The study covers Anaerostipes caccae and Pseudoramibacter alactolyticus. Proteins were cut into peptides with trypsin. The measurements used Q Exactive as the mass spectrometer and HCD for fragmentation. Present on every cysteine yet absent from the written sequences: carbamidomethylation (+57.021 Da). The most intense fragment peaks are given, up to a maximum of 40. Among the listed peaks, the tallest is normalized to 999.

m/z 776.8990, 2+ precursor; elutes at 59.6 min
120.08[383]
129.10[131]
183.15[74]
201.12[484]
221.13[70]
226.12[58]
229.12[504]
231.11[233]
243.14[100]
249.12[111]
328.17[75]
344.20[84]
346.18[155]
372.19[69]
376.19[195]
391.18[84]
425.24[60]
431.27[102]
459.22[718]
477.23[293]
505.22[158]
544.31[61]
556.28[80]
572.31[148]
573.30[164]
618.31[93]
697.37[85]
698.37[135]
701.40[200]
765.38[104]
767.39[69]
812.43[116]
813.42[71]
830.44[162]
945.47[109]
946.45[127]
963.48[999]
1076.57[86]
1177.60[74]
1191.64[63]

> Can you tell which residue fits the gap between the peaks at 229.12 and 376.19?
Gap: 147.07 | Match: phenylalanine (F) | Residue mass: 147.07

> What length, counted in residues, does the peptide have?
It has 13 residues.

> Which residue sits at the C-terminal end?
Aspartate (D).

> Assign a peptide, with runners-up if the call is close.
DLFTIPTFLNKED
Match confidence: very high
Close rivals: n/a

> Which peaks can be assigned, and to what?
* 120.08 = Imm-F
* 201.12 = a2
* 221.13 = int. FT-CO
* 229.12 = b2
* 231.11 = int. FT-H2O
* 243.14 = int. NK
* 249.12 = int. FT
* 328.17 = int. PTF-H2O
* 346.18 = int. PTF
* 372.19 = int. NKE
* 376.19 = b3
* 391.18 = y3
* 459.22 = b4-H2O
* 477.23 = b4
* 505.22 = y4
* 572.31 = b5-H2O
* 573.30 = int. PTFLN
* 618.31 = y5
* 701.40 = int. PTFLNK
* 765.38 = y6
* 945.47 = y8-H2O
* 946.45 = y8-NH3
* 963.48 = y8
* 1076.57 = y9
* 1177.60 = y10

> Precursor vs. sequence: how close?
That is an error of +0.9 ppm, since the calculated m/z is 776.8983.